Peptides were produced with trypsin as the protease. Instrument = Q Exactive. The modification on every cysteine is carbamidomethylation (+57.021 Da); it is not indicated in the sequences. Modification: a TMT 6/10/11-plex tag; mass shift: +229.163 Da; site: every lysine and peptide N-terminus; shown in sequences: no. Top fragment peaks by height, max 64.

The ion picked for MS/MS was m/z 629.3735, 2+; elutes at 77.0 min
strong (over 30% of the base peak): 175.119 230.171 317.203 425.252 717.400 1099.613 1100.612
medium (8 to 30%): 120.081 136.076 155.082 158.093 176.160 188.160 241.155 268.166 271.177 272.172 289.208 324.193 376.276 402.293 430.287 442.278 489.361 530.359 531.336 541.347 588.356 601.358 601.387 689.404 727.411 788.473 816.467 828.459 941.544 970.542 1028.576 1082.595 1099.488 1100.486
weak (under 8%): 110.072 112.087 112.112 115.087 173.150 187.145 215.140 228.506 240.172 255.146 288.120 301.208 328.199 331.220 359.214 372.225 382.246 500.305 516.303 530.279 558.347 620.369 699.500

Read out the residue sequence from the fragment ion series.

With m/z 629.3735 and charge 2+, the precursor has a neutral mass of 1256.732 Da.

Reading the y ions from the C-terminus, with water plus a proton (19.018) as the start:
y1 175.119: +156.101 = R
y? 442.278: +267.159 = a gap that this step does not resolve
y? 541.347: +99.069 = V
y? 727.411: +186.064 = possibly W, or A + D, or E + G
y? 828.459: +101.048 = T
y? 941.544: +113.085 = L/I
From: last y ion; to: whole peptide (MH+); difference: 316.20 = S with the terminal +229.16

b-ion series, N-terminus onward, starting at 1.007 (a proton):
b1 317.203: +316.196 = S with the terminal +229.16
b2 430.287: +113.084 = L/I
b3 531.336: +101.049 = T
b4 588.356: +57.020 = G
b5 717.400: +129.044 = E
b6 816.467: +99.067 = V
b8 970.542: +154.075 = possibly G + P
Interval from the last b ion to the full peptide (MH+ less H2O): 269.19 = possibly L/I + R

Given the precursor mass, the b ion at 970.542 and the y ion at 175.119 break bonds that are 113.09 apart: L/I

Partial sequence: SLTGEV[gap 154.075]LR. Read L as L or I.

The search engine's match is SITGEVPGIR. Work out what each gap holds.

154.075 Da is PG, whose residues add up to 154.074.
Peptide mass: 1256.729 Da (calculated).

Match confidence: firm
Annotated peaks: 112.087: immonium R-NH3; 155.082: int PG; 158.093: y1-NH3+; 175.119: y1+; 187.145: int IT-CO; 215.140: int IT; 230.171: intact tag; 268.166: int PGI; 271.177: y5++; 288.120: int TGE; 289.208: a1+; 317.203: b1+; 328.199: y3-NH3+; 402.293: a2+; 425.252: y4-NH3+; 430.287: b2+; 442.278: y4+; 531.336: b3+; 541.347: y5+; 588.356: b4+; 620.369: precursor-H2O++; 689.404: a5+; 717.400: b5+; 727.411: y7+; 788.473: a6+; 816.467: b6+; 828.459: y8+; 941.544: y9+; 970.542: b8+